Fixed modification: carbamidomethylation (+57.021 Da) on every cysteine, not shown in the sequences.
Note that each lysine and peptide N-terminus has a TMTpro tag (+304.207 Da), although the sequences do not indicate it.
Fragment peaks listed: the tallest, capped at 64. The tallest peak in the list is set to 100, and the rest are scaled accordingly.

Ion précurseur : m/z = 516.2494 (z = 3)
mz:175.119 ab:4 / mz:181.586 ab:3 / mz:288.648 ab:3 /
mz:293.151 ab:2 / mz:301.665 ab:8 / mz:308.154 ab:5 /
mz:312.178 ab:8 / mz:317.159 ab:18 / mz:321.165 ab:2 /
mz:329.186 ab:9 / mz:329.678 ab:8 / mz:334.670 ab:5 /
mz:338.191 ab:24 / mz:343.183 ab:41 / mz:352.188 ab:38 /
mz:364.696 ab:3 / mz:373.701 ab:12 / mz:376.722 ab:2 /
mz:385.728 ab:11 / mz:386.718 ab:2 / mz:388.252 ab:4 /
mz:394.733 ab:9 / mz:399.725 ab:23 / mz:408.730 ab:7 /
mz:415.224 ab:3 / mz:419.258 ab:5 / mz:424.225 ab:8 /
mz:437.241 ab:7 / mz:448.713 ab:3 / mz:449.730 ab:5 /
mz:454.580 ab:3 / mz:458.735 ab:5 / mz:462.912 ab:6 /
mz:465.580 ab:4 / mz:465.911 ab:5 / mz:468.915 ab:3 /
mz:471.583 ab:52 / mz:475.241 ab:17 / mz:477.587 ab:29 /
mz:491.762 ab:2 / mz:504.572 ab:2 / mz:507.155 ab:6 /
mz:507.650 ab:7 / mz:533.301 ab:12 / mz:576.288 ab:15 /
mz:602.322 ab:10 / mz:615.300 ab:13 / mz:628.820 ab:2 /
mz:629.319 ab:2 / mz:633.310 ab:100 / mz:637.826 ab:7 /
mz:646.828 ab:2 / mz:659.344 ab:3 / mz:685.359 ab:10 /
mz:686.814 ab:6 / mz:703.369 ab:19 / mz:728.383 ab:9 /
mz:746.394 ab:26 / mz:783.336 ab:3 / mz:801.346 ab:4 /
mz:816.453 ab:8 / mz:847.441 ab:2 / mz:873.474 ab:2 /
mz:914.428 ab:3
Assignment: NNS[+79.9663]TLGTYHR, 98%
PTMs: phosphorylation on S3
Formula: C56[13C]7H101N18[15N]2O23P
Monoisotopic mass: 1545.7262 Da
Error: +0.1 ppm
Explained intensity: 48%
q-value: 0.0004
Protein: Serine esterase, putative (PF3D7_1116100, C6S3F2)
Position in protein: 411-420
Protein's organism: Plasmodium falciparum
Residues the ladder does not order: none
Marked peaks: y1 (175.12) | y4^2 (288.65) | y5-H2O^2 (308.15) | y2 (312.18) | y5^2 (317.16) | y6-H2O^2 (364.70) | y6^2 (373.70) | b1 (419.26) | y7^2 (424.23) | y8-H3PO4^2 (458.74) | y3 (475.24) | b2 (533.30) | y4 (576.29) | b3-H3PO4 (602.32) | y5-H2O (615.30) | y5 (633.31) | b9-H3PO4^2 (637.83) | b9^2 (686.81) | b4-H3PO4 (703.37) | y6-H2O (728.38) | y6 (746.39) | b4-H2O (783.34) | b4 (801.35) | b5-H3PO4 (816.45) | y7 (847.44) | b6-H3PO4 (873.47) | b5 (914.43)

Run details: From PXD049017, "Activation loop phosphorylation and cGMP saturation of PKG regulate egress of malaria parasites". The specimen is from Plasmodium falciparum 3D7. Sample details: strain: 3D7; material: schizonts; treatment: compound 2 for 2 h then washout for 15 min; extract: phosphopeptides (SMOAC TiO2 and Fe-NTA), high pH reversed-phase fraction; tmt mix: PKG-GFP control, pkg T695A and pkg T695E lines (rapamycin treated), 3 biological x 2 technical replicates; fraction: 4. Cleavage enzyme: trypsin. The instrument was Orbitrap Eclipse, and the fragmentation method was CID.